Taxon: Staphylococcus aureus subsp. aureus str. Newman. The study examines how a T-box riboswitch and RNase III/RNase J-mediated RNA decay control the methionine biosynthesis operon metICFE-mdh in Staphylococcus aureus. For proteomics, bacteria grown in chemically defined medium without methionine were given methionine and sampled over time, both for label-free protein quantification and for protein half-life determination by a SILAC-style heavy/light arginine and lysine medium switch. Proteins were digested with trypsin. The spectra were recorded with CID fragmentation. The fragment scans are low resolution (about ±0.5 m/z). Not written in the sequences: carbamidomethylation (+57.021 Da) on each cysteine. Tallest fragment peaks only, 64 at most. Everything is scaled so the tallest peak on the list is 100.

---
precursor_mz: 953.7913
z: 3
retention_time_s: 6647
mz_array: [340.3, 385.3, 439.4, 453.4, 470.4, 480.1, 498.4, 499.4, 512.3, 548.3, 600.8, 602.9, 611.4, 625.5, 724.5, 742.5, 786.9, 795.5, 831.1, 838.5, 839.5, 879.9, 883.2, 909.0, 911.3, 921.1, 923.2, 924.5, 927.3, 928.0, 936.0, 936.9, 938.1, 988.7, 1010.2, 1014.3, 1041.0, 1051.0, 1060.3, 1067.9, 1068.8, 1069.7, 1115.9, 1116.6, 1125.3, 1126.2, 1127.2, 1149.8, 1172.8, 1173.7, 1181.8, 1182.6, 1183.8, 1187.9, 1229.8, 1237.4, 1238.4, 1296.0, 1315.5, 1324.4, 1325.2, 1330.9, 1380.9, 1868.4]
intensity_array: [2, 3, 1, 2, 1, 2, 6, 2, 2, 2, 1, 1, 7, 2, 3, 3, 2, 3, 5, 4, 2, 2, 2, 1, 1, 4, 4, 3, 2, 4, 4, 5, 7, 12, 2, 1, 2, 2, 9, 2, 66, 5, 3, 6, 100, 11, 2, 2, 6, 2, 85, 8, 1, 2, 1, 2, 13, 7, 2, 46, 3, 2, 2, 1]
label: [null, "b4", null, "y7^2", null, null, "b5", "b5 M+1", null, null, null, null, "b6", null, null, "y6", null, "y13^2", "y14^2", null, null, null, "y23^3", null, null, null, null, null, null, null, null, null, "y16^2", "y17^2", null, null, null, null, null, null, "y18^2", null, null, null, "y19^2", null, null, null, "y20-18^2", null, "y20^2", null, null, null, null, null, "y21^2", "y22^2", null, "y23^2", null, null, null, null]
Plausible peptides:
#1 VLGDIIICTDVAQEQANNYGHSFER(+10)	near certain, 99%
Mods: a heavy SILAC label on R25; Elemental formula: C116[13C]6H189N31[15N]4O42S; Mass error: -0.4 ppm; Share of listed intensity explained: 75%; Bond coverage: 12 of 24; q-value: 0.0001; Source protein: Endoribonuclease YbeY (ybeY, A6QHB3); Location: 88-112; Taxon: Staphylococcus aureus; Order not shown by the fragments: V1-L2, D10-V11, Q13-N18, G20-R25